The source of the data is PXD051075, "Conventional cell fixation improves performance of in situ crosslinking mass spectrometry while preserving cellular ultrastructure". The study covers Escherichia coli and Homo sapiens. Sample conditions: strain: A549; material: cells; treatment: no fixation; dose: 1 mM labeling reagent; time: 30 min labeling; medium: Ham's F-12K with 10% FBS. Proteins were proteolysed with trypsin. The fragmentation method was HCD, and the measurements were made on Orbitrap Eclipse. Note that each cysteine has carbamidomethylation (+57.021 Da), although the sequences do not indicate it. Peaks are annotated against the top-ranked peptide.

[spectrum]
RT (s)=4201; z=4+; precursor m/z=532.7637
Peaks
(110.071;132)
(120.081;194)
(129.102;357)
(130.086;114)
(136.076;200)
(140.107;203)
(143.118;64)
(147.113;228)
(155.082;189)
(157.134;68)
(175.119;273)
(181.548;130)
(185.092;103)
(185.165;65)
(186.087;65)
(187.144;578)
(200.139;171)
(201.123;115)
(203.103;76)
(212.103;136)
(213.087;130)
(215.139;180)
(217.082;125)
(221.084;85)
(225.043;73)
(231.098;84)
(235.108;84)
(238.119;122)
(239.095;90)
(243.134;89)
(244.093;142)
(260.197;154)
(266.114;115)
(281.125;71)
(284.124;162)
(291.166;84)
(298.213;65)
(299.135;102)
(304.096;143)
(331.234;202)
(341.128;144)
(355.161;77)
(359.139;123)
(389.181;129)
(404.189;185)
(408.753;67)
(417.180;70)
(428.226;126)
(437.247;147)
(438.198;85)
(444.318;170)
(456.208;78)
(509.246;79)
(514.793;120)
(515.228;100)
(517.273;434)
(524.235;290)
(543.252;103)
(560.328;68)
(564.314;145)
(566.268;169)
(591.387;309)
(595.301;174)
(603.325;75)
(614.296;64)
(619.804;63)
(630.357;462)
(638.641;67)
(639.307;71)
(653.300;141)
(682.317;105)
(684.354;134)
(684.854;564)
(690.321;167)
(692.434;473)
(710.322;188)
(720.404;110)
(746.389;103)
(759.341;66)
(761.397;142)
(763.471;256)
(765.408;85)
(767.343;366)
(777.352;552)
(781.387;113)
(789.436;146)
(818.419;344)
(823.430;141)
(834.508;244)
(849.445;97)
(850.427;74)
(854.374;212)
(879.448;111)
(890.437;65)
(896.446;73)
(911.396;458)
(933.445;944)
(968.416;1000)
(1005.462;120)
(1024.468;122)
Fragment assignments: 147.113: y1 +K, 291.166: y3 +SG, 428.226: y4 +H, 543.252: y5 +D, 690.321: y6 +F, 777.352: y7 +S, 389.181: y7²⁺, 890.437: y8 +I, 1005.462: y9 +D, 638.641: y17³⁺, 215.139: b2 +TL, 896.446: b8, 619.804: b11²⁺ +VQD, 129.102: y1-H2O, 130.086: y1-NH3, 759.341: y7-H2O, 187.144: a2, 110.071: H immonium, 120.081: F immonium
Putative peptide: TLK(prop)GHTDSVQDISFDHSGK
Assignment confidence: very likely
Modifications: propionylation on K3 | Molecular formula: C91H142N26O33 | Precursor error: +1.1 ppm | Explained intensity: 19% | Bonds covered: 10 of 18 | Measured neutral mass: 2127.026 Da | Order not fixed by the main ion series: T1-L2, K3-S8, V9-Q10, S17-G18